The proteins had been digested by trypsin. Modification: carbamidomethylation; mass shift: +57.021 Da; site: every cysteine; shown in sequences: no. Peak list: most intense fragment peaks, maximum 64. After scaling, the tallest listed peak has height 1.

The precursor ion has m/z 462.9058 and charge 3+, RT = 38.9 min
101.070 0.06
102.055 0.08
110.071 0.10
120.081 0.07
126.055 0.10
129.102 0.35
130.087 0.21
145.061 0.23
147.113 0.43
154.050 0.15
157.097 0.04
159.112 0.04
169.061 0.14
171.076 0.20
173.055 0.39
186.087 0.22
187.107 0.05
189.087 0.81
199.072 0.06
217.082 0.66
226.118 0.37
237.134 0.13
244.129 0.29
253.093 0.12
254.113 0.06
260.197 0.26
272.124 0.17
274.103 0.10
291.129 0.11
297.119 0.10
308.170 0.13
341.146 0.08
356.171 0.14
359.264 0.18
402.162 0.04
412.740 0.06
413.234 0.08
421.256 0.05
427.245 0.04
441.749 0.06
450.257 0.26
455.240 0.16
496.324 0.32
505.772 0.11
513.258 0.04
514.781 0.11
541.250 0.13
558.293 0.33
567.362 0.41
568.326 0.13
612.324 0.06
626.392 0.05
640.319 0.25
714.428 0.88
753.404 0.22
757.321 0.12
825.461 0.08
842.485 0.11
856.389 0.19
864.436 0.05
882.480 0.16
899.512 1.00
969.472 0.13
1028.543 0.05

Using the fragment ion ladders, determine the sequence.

Neutral precursor mass: 1385.696 Da, from m/z 462.9058 at charge 3+.

In the y series, reading runs from the C-terminus and begins at water plus a proton (19.018):
y1 147.113: +128.095 = K
y2 260.197: +113.084 = L/I
y3 359.264: +99.067 = V
y4 496.324: +137.060 = H
y5 567.362: +71.038 = A
y6 714.428: +147.066 = F
y7 842.485: +128.057 = Q
y8 899.512: +57.027 = G
y9 1028.543: +129.031 = E
From the final y ion to the whole peptide (MH+): 358.16 = an unassigned stretch

b ladder, read from the N-terminal end, beginning with a proton (1.007):
b2 173.055: +172.048 = a mass that would fit D + G
b3 272.124: +99.069 = V

Given the precursor mass, the b ion at 272.124 and the y ion at 1028.543 break bonds that are 87.04 apart: S

Combined: [gap 172.048]VSEGQFAHVLK. These steps give only the mass of each gap. Any L could be I.

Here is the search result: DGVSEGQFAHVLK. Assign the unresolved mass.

172.048: DG, 172.048 by calculation
The whole peptide comes to 1385.694 Da, against 1385.696 measured.

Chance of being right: 0.99
Peaks accounted for: 147.113 is y1, 260.197 is y2, 359.264 is y3, 496.324 is y4, 567.362 is y5, 714.428 is y6, 842.485 is y7, 899.512 is y8, 450.257 is y8^2, 1028.543 is y9, 514.781 is y9^2, 558.293 is y10^2, 173.055 is b2, 272.124 is b3, 129.102 is y1-18, 130.087 is y1-17, 825.461 is y7-17, 413.234 is y7-17^2, 882.480 is y8-17, 441.749 is y8-17^2, 505.772 is y9-18^2, 254.113 is b3-18, 341.146 is b4-18, 145.061 is a2, 244.129 is a3, 157.097 is internal GV, 159.112 is internal VS-28, 186.087 is internal GQ, 187.107 is internal VS, 189.087 is internal SE-28, 199.072 is internal SE-18, 217.082 is internal SE, 237.134 is internal HV, 274.103 is internal SEG, 308.170 is internal AHV, 356.171 is internal FAH, 402.162 is internal SEGQ, 421.256 is internal AHVL, 455.240 is internal FAHV, 101.070 is Imm-Q, 102.055 is Imm-E, 110.071 is Imm-H, 120.081 is Imm-F